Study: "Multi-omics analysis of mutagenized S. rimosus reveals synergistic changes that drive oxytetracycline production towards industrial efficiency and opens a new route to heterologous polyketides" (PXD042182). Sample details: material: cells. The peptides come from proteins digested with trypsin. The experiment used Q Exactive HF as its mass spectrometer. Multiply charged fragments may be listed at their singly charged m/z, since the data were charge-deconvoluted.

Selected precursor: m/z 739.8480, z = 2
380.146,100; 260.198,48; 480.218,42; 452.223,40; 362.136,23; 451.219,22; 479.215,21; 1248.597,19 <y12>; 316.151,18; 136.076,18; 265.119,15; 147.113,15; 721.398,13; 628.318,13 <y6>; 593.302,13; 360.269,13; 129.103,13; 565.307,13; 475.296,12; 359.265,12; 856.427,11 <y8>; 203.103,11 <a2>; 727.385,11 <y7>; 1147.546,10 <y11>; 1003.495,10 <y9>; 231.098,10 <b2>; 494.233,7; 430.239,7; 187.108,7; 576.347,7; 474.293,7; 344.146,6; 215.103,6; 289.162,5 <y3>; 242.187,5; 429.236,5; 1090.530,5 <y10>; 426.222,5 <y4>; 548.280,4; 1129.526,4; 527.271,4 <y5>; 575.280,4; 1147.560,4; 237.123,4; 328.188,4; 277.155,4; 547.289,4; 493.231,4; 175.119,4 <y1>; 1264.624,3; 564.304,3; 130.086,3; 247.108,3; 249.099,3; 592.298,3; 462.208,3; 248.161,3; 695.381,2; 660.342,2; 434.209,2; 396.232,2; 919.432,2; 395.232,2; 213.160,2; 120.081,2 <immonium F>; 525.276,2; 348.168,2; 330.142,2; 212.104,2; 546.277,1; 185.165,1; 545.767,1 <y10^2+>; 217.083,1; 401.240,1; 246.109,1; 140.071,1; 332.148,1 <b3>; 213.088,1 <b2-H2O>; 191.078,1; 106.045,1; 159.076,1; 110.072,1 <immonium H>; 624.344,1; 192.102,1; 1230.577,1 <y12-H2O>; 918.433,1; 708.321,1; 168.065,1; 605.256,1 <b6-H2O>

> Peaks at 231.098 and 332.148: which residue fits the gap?
A difference of 101.050 is observed; it matches threonine (T), residue mass 101.048.

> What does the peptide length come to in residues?
14 amino acid residues.

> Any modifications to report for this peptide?
The answer is no.

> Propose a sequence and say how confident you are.
TETGSFEVTTHGGR
Probability correct: 99%